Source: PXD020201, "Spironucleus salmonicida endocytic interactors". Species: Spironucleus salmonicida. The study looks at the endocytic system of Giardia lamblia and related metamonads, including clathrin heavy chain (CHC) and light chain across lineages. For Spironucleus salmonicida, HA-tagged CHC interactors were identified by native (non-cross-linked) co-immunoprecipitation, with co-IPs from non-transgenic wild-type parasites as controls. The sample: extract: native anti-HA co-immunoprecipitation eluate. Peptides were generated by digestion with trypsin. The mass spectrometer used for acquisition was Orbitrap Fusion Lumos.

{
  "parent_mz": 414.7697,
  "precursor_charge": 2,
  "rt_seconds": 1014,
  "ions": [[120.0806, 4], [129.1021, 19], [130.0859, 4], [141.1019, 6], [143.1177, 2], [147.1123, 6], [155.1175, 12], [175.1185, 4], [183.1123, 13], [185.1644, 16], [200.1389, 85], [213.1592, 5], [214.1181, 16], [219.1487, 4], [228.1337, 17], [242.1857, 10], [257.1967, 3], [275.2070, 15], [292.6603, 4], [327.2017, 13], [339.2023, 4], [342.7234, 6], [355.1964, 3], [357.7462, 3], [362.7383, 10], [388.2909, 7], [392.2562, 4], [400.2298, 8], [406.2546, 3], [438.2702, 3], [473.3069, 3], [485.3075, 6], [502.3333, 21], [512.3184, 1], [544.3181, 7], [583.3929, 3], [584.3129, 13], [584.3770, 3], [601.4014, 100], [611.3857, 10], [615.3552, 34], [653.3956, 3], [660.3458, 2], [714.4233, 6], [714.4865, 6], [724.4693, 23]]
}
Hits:
1. NIVNLKK, 0.99
PTMs: none
Chemical formula: C37H69N11O10
Calculated mass: 827.5229 Da
Cleavages seen: 6 of 6
Protein: Vacuolar ATP synthase subunit d (SS50377_17202, V6LF31)
Protein's organism: Spironucleus salmonicida
Order not shown by the fragments: none
Fragment ions: 601.4014 = y5; 200.1389 = a2; 502.3333 = y4; 129.1021 = y1-H2O; 228.1337 = b2; 214.1181 = internal VN; 275.2070 = y2; 327.2017 = b3; 242.1857 = internal LK; 388.2909 = y3; 147.1123 = y1; 714.4865 = y6; 485.3075 = y4-NH3; 130.0859 = y1-NH3; 584.3770 = y5-NH3; 357.7462 = y6^2; 257.1967 = y2-H2O; 406.2546 = precursor-NH3^2
Probable second peptide in the scan: LVAQAVAR/2 at m/z 414.26, with 175.1185 = y1; 213.1592 = b2; 544.3181 = y5; 615.3552 = y6; 653.3956 = b7; 714.4233 = y7